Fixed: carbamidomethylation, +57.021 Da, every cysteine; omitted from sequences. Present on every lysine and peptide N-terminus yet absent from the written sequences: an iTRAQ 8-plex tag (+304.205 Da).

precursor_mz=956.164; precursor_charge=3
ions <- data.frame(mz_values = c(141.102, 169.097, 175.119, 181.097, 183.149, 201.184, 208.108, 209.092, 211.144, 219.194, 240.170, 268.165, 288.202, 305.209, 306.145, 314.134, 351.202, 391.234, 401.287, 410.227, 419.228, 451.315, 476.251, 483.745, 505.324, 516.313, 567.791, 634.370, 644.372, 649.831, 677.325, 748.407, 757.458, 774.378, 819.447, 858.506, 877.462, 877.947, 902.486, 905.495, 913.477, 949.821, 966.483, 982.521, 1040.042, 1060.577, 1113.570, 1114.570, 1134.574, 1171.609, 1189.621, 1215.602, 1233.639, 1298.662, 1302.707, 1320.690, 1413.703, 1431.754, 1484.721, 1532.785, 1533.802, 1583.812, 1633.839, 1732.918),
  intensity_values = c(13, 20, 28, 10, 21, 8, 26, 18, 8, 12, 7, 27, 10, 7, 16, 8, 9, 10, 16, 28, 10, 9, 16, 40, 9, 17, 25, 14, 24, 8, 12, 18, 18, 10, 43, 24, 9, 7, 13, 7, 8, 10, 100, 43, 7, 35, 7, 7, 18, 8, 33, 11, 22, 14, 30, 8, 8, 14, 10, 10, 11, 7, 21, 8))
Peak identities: {"b6": 966.483, "b5": 819.447, "y8": 1060.577, "y9": 1189.621, "y10": 1302.707, "y1": 175.119, "internal-PAV": 268.165, "y5": 644.372, "y7": 858.506, "b9": 1233.639, "y13": 1633.839, "internal-PA": 169.097, "y6": 757.458, "b8": 1134.574, "b4": 748.407, "y4": 516.313, "y3": 401.287, "y11": 1431.754, "b3": 634.370, "y15²⁺": 902.486, "internal-PA-CO": 141.102, "y2": 288.202, "y12": 1532.785, "b2": 505.324, "y14": 1732.918, "y9-H2O": 1171.609}
Likeliest peptide: TVENAM(ox)PAVTTELEW(ox)TIQDLLR (90%)
Modifications: oxidation on M6 and oxidation on W15 | Chemical formula: C118[13C]7H204N31[15N]O42S | Calculated mass: 2865.4737 Da | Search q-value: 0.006 | Protein: Ribosomal protein/NADH dehydrogenase domain-containing protein (PHATRDRAFT_44596, B7FUM1) | Position in protein: 52-73 | Organism: Phaeodactylum tricornutum | Precursor neutral mass: 2865.470 Da

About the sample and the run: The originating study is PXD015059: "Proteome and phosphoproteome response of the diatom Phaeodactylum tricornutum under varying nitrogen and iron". Species: Phaeodactylum tricornutum. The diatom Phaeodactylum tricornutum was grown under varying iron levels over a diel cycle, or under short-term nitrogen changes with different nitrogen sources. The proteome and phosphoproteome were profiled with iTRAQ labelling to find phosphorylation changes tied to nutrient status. Sample conditions: material: cells. The protein sample was treated with trypsin for digestion. The spectra were recorded on LTQ Orbitrap Velos.